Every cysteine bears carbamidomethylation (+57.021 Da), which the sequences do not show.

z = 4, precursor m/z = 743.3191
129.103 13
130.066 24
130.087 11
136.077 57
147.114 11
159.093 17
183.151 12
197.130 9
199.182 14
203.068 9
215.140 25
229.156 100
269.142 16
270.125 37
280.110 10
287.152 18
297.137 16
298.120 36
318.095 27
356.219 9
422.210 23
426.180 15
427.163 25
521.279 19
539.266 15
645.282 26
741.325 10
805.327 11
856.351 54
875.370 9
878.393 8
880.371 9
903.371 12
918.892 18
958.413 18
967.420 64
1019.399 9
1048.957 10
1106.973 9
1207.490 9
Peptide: QWEISDDYPSLQAMGWFNNEVGSMK with a calcium ion in place of two protons (+37.947 Da); the site is not settled [toss-up, 40%] or other [toss-up, 60%]
Ion assignments: y17++ at 967.420, imm. Y at 136.077, b7-H2O at 856.351, b2-NH3 at 298.120, int SDD at 318.095, b3-NH3 at 427.163, y4 at 422.210, y5 at 521.279, y16++ at 918.892, a2 at 287.152, y17-H2O++ at 958.413, imm. W at 159.093, b2-H2O at 297.137, b3-H2O at 426.180, b4-H2O at 539.266, y1-H2O at 129.103, y1 at 147.114, y1-NH3 at 130.087, y18++ at 1048.957, b6-H2O at 741.325, int SD at 203.068, y15++ at 875.370, y21++ at 1207.490

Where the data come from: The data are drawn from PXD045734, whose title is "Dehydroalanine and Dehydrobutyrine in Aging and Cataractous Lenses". The sample originates from Homo sapiens. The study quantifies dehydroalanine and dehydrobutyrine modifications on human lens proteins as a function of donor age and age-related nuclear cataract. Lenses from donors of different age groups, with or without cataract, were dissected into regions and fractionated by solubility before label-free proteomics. Recorded for this sample: material: lens fiber cells; extract: urea-insoluble fraction. Proteolysis: trypsin. Spectra from Q Exactive, fragmentation method HCD.